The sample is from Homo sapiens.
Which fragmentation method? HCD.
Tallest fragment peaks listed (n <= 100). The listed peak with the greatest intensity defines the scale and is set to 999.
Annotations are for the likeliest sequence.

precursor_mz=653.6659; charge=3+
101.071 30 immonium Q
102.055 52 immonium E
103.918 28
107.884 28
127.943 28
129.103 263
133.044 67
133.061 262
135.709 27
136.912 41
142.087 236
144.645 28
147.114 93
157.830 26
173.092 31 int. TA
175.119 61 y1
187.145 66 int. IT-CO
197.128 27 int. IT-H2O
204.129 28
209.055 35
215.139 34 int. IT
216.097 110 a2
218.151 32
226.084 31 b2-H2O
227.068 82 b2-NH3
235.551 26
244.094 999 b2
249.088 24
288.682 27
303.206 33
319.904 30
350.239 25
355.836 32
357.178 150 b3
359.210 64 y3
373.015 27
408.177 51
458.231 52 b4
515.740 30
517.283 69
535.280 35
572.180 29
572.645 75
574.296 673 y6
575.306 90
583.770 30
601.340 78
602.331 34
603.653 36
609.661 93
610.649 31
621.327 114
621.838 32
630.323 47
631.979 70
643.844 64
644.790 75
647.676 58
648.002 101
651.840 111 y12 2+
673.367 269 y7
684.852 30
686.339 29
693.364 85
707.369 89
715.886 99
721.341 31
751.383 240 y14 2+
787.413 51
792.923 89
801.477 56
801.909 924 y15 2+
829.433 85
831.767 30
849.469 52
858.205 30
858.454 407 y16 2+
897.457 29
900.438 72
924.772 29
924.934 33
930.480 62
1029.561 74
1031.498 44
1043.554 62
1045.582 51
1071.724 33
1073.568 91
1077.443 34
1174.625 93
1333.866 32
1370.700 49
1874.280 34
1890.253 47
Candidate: DQITAQKEEDKVGGTPSR
Confidence in the match: 99%
Formula: C80H135N25O32 | Calculated mass: 1957.9705 Da | Bonds covered: 8 of 17 | Source protein: Synaptopodin-2 (SYNPO2, Q9UMS6) | Species: Homo sapiens | Residues the ladder does not order: D1-Q2, A5-Q6, K7-K11, G13-T15, P16-S17